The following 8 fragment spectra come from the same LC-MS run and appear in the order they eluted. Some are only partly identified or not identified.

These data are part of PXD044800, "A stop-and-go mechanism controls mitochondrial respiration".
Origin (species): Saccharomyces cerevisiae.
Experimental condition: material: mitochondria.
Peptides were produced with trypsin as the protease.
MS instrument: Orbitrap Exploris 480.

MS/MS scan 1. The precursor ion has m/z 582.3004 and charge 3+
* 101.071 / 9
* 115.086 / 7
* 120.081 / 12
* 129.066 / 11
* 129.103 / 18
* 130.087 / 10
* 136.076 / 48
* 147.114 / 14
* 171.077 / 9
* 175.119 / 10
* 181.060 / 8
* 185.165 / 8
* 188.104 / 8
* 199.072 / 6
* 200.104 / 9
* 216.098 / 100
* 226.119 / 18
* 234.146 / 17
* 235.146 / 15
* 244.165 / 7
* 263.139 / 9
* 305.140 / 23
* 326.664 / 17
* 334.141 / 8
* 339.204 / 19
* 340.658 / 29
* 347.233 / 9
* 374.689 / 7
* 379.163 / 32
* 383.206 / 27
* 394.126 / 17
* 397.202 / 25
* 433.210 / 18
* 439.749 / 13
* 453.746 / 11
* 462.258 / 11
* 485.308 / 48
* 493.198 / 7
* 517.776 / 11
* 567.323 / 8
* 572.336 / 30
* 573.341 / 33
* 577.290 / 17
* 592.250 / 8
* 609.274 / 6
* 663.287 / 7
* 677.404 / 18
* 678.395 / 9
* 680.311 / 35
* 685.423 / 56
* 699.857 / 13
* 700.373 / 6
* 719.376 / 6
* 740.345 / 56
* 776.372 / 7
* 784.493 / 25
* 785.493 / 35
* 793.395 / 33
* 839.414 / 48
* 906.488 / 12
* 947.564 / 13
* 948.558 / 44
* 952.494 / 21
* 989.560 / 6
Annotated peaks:
147.114 y(1) +K
234.146 y(2) +S
347.233 y(3) +L
462.258 y(4) +D
577.290 y(5) +D
740.345 y(6) +Y
839.414 y(7) +V
952.494 y(8) +I
609.274 b(5)
305.140 b(5) 2+
680.311 b(6) +A
340.658 b(6) 2+
793.395 b(7) +L
397.202 b(7) 2+
906.488 b(8) +I
453.746 b(8) 2+
129.103 y(1)-H2O
130.087 y(1)-NH3
592.250 b(5)-NH3
663.287 b(6)-NH3
776.372 b(7)-NH3
394.126 internal YDD
136.076 imm. Y
Potential peptides:
- DNGK[Carbamidomethyl]HALIVYDDLSK, weak
- DNGKH[Carbamidomethyl]ALIVYDDLSK, very weak
- [Carbamidomethyl]-DNGKHALIVYDDLSK, very weak
Neutral mass: 1743.879 Da

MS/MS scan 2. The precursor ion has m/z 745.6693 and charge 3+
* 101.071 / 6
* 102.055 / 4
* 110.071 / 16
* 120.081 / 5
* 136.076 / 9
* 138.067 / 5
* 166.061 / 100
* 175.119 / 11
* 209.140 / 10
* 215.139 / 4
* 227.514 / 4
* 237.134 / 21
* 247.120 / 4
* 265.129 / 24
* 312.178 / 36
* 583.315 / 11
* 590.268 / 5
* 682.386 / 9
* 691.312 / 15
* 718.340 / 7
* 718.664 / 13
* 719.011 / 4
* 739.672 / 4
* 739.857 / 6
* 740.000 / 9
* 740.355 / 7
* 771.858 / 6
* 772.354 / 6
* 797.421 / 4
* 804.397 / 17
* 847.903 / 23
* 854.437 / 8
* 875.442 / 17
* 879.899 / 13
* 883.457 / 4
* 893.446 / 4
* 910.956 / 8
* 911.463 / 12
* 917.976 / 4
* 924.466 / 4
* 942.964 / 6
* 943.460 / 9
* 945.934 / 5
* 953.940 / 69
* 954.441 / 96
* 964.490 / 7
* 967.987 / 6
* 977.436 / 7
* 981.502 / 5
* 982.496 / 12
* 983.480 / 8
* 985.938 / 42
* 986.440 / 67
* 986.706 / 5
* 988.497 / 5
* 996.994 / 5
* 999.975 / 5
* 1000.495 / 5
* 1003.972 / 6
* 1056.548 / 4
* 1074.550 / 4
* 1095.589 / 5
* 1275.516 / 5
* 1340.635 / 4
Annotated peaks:
175.119 y(1) +R
771.858 y(11) 2+
879.899 y(13) 2+ +SE
985.938 y(15) 2+ +PD
166.061 b(1) +[Formyl]-H
265.129 b(2) +V
847.903 y(13)-CH4SO 2+
953.940 y(15)-CH4SO 2+
247.120 b(2)-H2O
138.067 a(1)
237.134 a(2)
739.672 prec-H2O 3+
740.000 prec-NH3 3+
102.055 imm. E
110.071 imm. H
120.081 imm. F
136.076 imm. Y
772.354 y(11) 2+ 13C
954.441 y(15)-CH4SO 2+ 13C
986.440 y(15) 2+ 13C
Potential peptides:
- [Formyl]-HVPDSEWPRDYEFM[Oxidation]NIR, very weak
- [Formyl]-HVPDSEW[Oxidation]PRDYEFMNIR, very weak
Neutral mass: 2233.986 Da

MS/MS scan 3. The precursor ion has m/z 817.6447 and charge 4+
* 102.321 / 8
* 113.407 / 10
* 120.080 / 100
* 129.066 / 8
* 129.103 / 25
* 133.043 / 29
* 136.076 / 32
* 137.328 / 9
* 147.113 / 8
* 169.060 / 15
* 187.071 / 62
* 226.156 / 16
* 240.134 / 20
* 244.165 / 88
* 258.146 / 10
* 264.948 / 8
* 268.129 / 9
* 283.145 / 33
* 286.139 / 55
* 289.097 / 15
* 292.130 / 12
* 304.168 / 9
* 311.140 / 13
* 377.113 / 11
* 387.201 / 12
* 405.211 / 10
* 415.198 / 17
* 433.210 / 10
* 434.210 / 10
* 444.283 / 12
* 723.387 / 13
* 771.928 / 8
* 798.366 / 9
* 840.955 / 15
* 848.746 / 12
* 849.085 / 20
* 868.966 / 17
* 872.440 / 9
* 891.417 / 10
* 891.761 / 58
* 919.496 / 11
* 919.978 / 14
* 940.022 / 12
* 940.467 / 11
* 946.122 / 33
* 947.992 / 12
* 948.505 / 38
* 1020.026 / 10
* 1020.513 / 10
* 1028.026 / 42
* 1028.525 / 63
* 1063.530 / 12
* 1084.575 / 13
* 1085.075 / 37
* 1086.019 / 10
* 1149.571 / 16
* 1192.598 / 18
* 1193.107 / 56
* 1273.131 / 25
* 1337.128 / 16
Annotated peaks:
147.113 y(1) +K
244.165 y(2) +P
444.283 y(4) +SL
771.928 y(14) 2+
868.966 y(16) 2+ +GH
919.496 y(17) 2+ +T
947.992 y(18) 2+ +G
1028.026 y(19) 2+ +C[Carbamidomethyl]
1084.575 y(20) 2+ +L
723.387 y(20) 3+
1192.598 y(22) 2+ +SE
848.746 y(23) 3+ +C[Carbamidomethyl]
872.440 y(24) 3+ +A
891.417 y(25) 3+ +G
187.071 b(2) +EG
286.139 b(3) +V
433.210 b(4) +F
129.103 y(1)-H2O
226.156 y(2)-H2O
169.060 b(2)-H2O
268.129 b(3)-H2O
415.198 b(4)-H2O
258.146 a(3)
405.211 a(4)
129.066 internal GA
283.145 internal FY-CO
289.097 internal GAC[Carbamidomethyl]
292.130 internal YGA
304.168 internal GVF
311.140 internal FY
377.113 internal C[Carbamidomethyl]SE
120.080 imm. F
133.043 imm. C(cam)
136.076 imm. Y
849.085 y(23) 3+ 13C
1028.525 y(19) 2+ 13C
Potential peptides:
- EGVFYGAC[Carbamidomethyl]SELC[Carbamidomethyl]GTGHANM[Oxidation]P[Oxidation]IKIEAVSLPK, weak
- EGVFYGAC[Carbamidomethyl]SELC[Carbamidomethyl]GTGH[Oxidation]ANM[Oxidation]PIKIEAVSLPK, very weak
Neutral mass: 3266.550 Da

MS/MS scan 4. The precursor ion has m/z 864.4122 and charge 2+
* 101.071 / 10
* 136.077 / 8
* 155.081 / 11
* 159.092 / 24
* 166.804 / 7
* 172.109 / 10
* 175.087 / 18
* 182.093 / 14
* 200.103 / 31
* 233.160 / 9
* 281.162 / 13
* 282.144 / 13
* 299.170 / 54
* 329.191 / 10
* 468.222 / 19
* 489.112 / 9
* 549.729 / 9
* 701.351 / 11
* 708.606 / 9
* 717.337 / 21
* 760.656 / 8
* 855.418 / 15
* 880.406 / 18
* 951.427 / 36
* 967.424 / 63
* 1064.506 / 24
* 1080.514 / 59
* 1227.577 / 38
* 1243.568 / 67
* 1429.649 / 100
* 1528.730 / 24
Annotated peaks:
329.191 y(3) +GPR
717.337 y(6) +GEW[Oxidation]
880.406 y(7) +Y
967.424 y(8) +S
1080.514 y(9) +I
1243.568 y(10) +Y
1429.649 y(11) +W
1528.730 y(12) +V
200.103 b(2) +QA
299.170 b(3) +V
182.093 b(2)-H2O
281.162 b(3)-H2O
282.144 b(3)-NH3
468.222 b(4)-NH3
101.071 a(1)
172.109 a(2)
855.418 prec-H2O 2+
155.081 internal GP
136.077 imm. Y
159.092 imm. W
Potential peptides:
- QAVWYISYGEW[Oxidation]GPR, moderate
Neutral mass: 1726.810 Da

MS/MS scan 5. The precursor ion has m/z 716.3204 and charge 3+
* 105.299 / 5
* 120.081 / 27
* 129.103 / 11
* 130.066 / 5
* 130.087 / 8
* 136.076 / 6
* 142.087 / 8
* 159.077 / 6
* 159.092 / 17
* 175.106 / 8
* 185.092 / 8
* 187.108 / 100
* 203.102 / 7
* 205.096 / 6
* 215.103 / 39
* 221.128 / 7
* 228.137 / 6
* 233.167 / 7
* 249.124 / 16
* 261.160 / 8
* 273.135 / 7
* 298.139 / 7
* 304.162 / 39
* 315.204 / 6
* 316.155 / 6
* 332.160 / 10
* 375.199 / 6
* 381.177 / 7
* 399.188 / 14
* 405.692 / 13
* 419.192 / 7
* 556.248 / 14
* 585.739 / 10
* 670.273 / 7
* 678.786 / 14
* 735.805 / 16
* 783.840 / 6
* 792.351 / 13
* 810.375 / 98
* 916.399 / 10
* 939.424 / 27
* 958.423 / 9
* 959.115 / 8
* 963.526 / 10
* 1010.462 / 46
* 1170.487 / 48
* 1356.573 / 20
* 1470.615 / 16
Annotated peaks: none
Potential peptides: no peptide assigned
Neutral mass: 2145.939 Da

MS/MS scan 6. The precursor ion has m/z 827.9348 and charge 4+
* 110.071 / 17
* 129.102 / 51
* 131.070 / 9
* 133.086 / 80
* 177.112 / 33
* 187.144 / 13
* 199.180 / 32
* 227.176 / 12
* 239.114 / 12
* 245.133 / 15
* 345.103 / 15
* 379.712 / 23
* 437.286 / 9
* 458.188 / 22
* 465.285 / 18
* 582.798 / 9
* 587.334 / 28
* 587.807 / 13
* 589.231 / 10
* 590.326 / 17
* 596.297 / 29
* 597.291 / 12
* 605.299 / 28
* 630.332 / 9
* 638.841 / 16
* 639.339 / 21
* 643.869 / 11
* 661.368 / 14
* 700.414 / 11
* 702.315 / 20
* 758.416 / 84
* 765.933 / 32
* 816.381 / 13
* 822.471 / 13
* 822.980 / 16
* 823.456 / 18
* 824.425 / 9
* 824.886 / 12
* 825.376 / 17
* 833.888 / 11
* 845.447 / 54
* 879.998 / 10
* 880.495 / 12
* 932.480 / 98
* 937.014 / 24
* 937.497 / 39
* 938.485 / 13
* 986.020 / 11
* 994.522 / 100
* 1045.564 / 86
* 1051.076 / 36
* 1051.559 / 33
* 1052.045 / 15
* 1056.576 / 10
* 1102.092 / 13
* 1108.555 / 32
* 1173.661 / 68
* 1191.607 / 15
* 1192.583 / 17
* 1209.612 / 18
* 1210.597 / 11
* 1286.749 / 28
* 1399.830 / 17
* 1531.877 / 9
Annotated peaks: none
Potential peptides: none found
Neutral mass: 3307.710 Da

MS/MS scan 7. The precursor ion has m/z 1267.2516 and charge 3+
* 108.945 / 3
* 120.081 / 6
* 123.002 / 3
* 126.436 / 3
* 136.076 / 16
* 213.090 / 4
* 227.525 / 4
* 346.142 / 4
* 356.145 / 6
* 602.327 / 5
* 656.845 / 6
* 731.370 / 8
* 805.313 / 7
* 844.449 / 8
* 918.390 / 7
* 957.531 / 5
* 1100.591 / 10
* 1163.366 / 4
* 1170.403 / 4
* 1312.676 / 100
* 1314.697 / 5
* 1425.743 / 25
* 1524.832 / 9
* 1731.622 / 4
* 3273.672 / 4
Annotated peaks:
602.327 y(5)
731.370 y(6) +E
844.449 y(7) +L
957.531 y(8) +L
1100.591 y(9) +E[Methyl]
1312.676 y(11) +PD
656.845 y(11) 2+
1425.743 y(12) +I
1524.832 y(13) +V
805.313 b(6)
918.390 b(7) +I
356.145 internal PDE[Methyl]
120.081 imm. F
136.076 imm. Y
Potential peptides:
- YEYSDFINDSGETVEFESYVIPDE[Methyl]LLEEGQLR, weak
Neutral mass: 3798.733 Da

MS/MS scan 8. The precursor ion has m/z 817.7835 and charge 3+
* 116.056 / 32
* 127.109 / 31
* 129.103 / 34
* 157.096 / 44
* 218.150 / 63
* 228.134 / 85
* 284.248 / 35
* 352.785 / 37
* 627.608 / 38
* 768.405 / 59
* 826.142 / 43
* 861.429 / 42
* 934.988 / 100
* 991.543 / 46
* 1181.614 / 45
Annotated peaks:
218.150 y(2) +AK
768.405 y(15) 2+
934.988 y(18) 2+ +FSV
157.096 b(2) +GV
228.134 b(3) +A
129.103 a(2)
Potential peptides:
- GVAAGLLFSVGLFAVVRM[Oxidation]AGGQDAK isolated at M+1, strong
PTMs: oxidation on M18 | Intensity explained: 53% | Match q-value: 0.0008 | Organism: Saccharomyces cerevisiae | Neutral mass: 2450.329 Da (M+1 peak)